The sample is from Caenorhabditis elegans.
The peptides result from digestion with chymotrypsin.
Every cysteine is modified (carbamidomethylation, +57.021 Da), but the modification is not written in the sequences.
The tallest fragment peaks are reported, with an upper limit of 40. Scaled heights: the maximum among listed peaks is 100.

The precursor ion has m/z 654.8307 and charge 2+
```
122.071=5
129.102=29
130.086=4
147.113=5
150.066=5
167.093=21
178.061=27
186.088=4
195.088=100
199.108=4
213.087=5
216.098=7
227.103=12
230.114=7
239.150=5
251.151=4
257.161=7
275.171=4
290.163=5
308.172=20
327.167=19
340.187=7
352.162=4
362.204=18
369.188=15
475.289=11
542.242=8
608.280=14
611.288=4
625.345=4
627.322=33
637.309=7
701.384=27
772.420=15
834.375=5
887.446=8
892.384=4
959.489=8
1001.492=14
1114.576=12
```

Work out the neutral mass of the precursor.
Result 1307.647 Da; calc: (m/z − 1.00728) × 2.

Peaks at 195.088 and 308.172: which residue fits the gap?
Peak-to-peak difference 113.084; matches leucine or isoleucine (L/I), residue mass 113.084.

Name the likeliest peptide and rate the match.
GHINDAPELSQK - very strong, 99%

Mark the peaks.
y1-H2O+ (129.102), y1-NH3+ (130.086), y1+ (147.113), a2+ (167.093), b2+ (195.088), int(PE-CO) (199.108), int(SQ) (216.098), int(PE) (227.103), int(HI) (251.151), y2-H2O+ (257.161), y2+ (275.171), b3-H2O+ (290.163), b3+ (308.172), int(PEL) (340.187), y3+ (362.204), y4+ (475.289), b6+ (608.280), y6+ (701.384), y7+ (772.420), b8+ (834.375), y8+ (887.446), y9+ (1001.492), y10+ (1114.576)

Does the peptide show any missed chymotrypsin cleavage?
Yes, 1: after L9.